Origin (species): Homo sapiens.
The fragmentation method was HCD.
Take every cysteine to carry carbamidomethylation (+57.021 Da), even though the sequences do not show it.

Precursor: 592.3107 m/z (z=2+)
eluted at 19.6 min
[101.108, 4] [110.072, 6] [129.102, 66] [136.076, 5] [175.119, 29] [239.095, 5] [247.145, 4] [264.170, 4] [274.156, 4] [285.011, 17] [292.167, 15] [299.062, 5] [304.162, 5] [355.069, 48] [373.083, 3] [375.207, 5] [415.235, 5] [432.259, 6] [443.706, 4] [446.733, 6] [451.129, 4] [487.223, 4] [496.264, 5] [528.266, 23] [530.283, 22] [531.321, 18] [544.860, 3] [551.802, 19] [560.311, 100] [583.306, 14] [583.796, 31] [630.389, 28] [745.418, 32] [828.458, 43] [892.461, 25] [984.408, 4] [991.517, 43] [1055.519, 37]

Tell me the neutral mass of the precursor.
That works out to 1182.607 Da: (m/z − 1.00728) × 2.

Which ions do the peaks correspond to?
560.31 is precursor-CH4SO 2+, 828.46 is y7-CH4SO, 991.52 is y8-CH4SO, 1055.52 is y8, 745.42 is y6, 583.80 is precursor-NH3 2+, 175.12 is y1, 630.39 is y5, 892.46 is y7, 528.27 is y8 2+, 531.32 is y4, 292.17 is b2, 583.31 is precursor-H2O 2+, 432.26 is y3, 446.73 is y7 2+, 415.24 is y3-NH3, 496.26 is y8-CH4SO 2+, 136.08 is imm Y, 304.16 is y2, 264.17 is a2, 274.16 is b2-H2O, 101.11 is a1

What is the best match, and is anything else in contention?
KYM[+15.9949]DVVKER
Match confidence: very strong, 99%

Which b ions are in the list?
b2.

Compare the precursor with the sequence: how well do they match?
Since the calculated m/z is 592.3106, the error works out to +0.1 ppm.

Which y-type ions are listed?
y1, y2, y3, y4, y5, y6, y7 and y8.